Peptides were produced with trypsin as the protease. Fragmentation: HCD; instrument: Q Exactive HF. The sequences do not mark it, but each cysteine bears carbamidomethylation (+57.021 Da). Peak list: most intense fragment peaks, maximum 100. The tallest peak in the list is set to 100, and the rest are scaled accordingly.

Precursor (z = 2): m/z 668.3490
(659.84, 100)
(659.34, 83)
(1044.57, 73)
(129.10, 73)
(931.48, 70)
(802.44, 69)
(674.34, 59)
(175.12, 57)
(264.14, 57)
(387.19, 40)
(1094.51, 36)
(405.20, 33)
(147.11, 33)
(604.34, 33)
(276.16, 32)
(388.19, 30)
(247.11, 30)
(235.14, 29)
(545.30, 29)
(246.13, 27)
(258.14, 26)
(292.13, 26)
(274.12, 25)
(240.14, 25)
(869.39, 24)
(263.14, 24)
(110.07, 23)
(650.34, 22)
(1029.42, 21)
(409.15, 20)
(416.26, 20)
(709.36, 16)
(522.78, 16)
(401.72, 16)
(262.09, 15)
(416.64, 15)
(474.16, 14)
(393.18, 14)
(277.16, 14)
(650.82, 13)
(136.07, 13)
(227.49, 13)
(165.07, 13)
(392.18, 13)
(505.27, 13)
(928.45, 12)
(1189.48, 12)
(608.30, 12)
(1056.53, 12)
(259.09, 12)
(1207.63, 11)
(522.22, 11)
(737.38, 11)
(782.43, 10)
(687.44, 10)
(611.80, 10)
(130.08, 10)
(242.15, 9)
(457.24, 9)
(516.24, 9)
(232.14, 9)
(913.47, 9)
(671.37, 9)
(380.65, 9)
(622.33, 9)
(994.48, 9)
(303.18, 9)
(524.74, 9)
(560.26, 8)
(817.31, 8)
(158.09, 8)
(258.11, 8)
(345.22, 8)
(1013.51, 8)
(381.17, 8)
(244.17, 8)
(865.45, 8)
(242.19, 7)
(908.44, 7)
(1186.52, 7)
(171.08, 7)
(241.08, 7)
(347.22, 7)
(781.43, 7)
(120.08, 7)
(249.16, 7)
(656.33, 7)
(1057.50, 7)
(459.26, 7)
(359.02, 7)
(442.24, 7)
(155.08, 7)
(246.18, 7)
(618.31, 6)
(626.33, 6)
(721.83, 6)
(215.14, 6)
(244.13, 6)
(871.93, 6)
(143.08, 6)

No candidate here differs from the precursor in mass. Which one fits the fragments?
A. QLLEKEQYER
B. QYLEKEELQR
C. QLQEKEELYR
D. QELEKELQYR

Candidate B.

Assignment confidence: 0.99
Assigned peaks:
y1 175.12
y2 303.18
y3 416.26
y4 545.30
y5 674.34
y6 802.44
y6++ 401.72
y7 931.48
y8 1044.57
y8++ 522.78
y9 1207.63
b2 292.13
y1-NH3 158.09
y5-H2O 656.33
y7-H2O 913.47
y7-H2O++ 457.24
b2-H2O 274.12
b3-NH3 388.19
b4-H2O 516.24
b6-H2O++ 387.19
a2 264.14
prec-H2O++ 659.34
prec-NH3++ 659.84
internal EK-H2O 240.14
internal EE-H2O 241.08
internal LQ 242.15
internal YL-CO 249.16
internal EK 258.14
internal EE 259.09
internal YL 277.16
imm Y 136.07